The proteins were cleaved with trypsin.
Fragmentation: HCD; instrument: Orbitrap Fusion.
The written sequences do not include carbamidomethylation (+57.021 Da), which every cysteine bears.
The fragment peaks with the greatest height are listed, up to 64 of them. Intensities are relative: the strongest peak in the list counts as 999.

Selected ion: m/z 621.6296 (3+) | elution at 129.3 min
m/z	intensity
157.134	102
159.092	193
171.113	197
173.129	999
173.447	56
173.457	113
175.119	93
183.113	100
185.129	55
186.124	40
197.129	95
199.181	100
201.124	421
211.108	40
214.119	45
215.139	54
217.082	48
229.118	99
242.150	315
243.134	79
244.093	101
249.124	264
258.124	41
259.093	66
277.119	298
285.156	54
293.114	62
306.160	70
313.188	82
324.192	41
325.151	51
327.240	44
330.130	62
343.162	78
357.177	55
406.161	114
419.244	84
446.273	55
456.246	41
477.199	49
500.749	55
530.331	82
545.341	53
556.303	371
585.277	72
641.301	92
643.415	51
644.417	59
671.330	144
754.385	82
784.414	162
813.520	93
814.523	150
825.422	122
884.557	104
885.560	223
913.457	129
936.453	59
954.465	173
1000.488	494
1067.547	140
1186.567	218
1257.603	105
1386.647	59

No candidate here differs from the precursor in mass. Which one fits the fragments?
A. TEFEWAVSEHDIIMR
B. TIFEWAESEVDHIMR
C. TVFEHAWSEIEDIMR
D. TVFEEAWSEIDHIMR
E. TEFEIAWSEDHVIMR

Which one? D, TVFEEAWSEIDHIMR. Matched fragment ions of the b and y series: 7 for A, 7 for B, 5 for C, 13 for D and 3 for E.

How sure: 0.99
Fragment matches:
| m/z | ion |
|---|---|
| 159.092 | Imm-W |
| 173.129 | a2+ |
| 175.119 | y1+ |
| 183.113 | b2-H2O+ |
| 201.124 | b2+ |
| 215.139 | internal EI-CO |
| 217.082 | internal SE |
| 229.118 | internal ID |
| 243.134 | internal EI |
| 249.124 | internal FE-CO |
| 258.124 | internal AW |
| 259.093 | internal EE |
| 277.119 | internal FE |
| 306.160 | y2+ |
| 330.130 | internal EEA |
| 406.161 | internal FEE |
| 419.244 | y3+ |
| 477.199 | internal FEEA |
| 500.749 | y8++ |
| 556.303 | y4+ |
| 585.277 | y9-NH3++ |
| 671.330 | y5+ |
| 784.414 | y6+ |
| 913.457 | y7+ |
| 1000.488 | y8+ |
| 1186.567 | y9+ |
| 1257.603 | y10+ |
| 1386.647 | y11+ |